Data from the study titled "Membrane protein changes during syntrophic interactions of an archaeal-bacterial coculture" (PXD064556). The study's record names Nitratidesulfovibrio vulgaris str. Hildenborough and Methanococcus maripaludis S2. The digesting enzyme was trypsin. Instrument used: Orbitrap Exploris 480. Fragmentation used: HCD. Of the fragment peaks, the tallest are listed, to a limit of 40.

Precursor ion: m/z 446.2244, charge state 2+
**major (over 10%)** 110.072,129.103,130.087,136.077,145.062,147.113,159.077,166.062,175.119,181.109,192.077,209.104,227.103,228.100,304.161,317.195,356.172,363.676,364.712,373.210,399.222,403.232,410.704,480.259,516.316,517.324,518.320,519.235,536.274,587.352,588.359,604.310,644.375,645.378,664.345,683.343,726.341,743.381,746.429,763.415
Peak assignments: 110.072: imm H, 129.103: y1-18, 130.087: y1-17, 136.077: imm Y, 147.113: y1, 181.109: a2, 209.104: b2, 356.172: b3, 373.210: y3, 410.704: y6(2+), 519.235: b4, 536.274: y4, 683.343: y5
Top candidate: AHFYPEK (very strong, 99%)
Molecular formula: C43H58N10O11
Precursor mass error: +6.3 ppm
Bonds covered: 5 of 6
Organism: Nitratidesulfovibrio vulgaris
Neutral mass: 890.434 Da
Further peaks fit a co-eluting peptide: GSTGALVER, 2+, precursor 445.24. Ions: 145.062: b2, 175.119: y1, 304.161: y2, 403.232: y3, 516.316: y4, 587.352: y5, 644.375: y6